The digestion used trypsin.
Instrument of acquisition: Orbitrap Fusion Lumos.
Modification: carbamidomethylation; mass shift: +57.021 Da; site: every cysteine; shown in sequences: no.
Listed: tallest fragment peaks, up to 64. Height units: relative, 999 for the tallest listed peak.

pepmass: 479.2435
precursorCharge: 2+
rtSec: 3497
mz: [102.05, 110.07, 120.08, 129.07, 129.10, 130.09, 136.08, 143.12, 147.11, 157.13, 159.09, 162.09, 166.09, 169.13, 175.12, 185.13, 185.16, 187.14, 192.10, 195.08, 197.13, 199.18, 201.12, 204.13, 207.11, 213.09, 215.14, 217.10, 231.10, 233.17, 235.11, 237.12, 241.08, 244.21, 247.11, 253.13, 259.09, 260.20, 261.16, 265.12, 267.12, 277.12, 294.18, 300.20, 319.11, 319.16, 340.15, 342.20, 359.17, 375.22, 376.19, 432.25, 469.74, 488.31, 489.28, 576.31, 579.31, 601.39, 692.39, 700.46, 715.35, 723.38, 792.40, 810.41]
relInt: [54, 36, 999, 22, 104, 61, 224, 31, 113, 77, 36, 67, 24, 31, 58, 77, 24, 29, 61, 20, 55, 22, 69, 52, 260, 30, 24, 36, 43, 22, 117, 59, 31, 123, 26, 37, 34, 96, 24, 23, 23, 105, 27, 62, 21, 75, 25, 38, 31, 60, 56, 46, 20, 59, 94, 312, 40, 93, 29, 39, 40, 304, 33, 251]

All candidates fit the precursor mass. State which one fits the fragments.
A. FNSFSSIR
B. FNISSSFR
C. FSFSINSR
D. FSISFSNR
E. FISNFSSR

Choice C, FSFSINSR. Matching b and y ions: 2 for A, 2 for B, 7 for C, 5 for D and 3 for E.

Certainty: high, 99%
Interpreted peaks: imm(F) = 120.08 | y5 = 576.31 | y6 = 723.38 | a2 = 207.11 | y7 = 810.41 | b2 = 235.11 | y4 = 489.28 | int(SI) = 201.12 | y1 = 175.12 | y3 = 376.19 | b2-H2O = 217.10 | y7-H2O = 792.40 | y3-NH3 = 359.17